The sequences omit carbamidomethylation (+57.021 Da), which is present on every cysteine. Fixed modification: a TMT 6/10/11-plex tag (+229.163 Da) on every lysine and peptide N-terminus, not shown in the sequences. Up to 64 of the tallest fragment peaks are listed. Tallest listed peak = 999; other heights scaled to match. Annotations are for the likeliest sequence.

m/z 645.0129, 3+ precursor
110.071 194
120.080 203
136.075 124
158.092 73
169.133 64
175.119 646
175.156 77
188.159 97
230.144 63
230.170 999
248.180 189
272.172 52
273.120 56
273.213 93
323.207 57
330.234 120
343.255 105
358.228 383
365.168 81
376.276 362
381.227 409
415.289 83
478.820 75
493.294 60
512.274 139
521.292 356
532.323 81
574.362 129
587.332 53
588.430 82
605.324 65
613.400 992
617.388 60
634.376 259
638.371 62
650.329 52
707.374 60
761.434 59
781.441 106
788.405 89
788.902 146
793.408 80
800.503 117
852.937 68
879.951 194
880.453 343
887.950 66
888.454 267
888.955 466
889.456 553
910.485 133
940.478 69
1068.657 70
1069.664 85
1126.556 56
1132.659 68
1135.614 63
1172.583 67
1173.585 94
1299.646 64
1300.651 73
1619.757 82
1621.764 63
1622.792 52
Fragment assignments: 175.119 -> y1 +R, 381.227 -> y4^2 +KND, 512.274 -> y6^2 +FD, 1299.646 -> y8 +FE, 650.329 -> y8^2, 788.405 -> y10^2 +YI, 358.228 -> b1 +Q, 521.292 -> b2 +Y, 634.376 -> b3 +I, 781.441 -> b4 +F, 910.485 -> b5 +E, 1172.583 -> b7 +FD, 879.951 -> b10^2 +KND, 158.092 -> y1-NH3, 273.120 -> y2-NH3, 330.234 -> a1, 493.294 -> a2, 587.332 -> DKN internal, 120.080 -> immonium F, 136.075 -> immonium Y, 230.170 -> tag ion, 788.902 -> y10^2 M+1, 880.453 -> b10^2 M+1, 1173.585 -> b7 M+1, 1300.651 -> y8 M+1
Interpretation: QYIFEFDKNDR [99%]
Modified residues: only the fixed ones | Elemental formula: C83[13C]8H135N19[15N]2O25 | Precursor error: +1.1 ppm | Intensity explained: 49% | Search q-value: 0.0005 | Measured neutral mass: 1932.017 Da | Residues the ladder does not order: F6-D7, K8-D10

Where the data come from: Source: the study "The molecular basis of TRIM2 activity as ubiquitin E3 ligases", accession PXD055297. The study covers Homo sapiens and Mus musculus. Recorded for this sample: method: TMT isobaric labelling, high pH reversed-phase fractionation, nanoLC-MS/MS DDA; fraction: fraction 3. Protein digestion was performed with trypsin. Ion dissociation was performed by HCD.